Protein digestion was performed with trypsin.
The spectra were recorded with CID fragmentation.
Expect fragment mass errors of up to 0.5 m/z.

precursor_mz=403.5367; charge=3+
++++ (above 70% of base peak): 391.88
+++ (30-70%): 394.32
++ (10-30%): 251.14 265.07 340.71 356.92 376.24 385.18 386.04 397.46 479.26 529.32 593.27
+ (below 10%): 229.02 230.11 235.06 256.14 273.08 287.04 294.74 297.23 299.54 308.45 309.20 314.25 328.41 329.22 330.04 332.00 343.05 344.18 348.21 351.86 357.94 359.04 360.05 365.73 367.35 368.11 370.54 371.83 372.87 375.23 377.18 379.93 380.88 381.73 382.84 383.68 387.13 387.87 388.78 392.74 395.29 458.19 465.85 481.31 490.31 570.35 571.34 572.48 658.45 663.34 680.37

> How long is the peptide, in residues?
Residue count: 11.

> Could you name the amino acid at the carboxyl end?
K, lysine.

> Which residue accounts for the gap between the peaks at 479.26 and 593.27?
A gap of 114.01 fits asparagine (N), residue mass 114.04.

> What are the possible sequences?
1. TKDLASNAM(ox)NK - fairly confident, 90%

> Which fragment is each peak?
{"376.24": "y7++", "529.32": "b5", "479.26": "y4", "340.71": "y6++", "593.27": "y5", "356.92": "b7-H2O++", "265.07": "b5++", "458.19": "b4", "230.11": "b2", "680.37": "y6"}

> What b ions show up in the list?
b2, b4 and b5.

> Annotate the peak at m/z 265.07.
m/z 265.07 is b5++: the first 5 residues (TKDLA), charge 2+.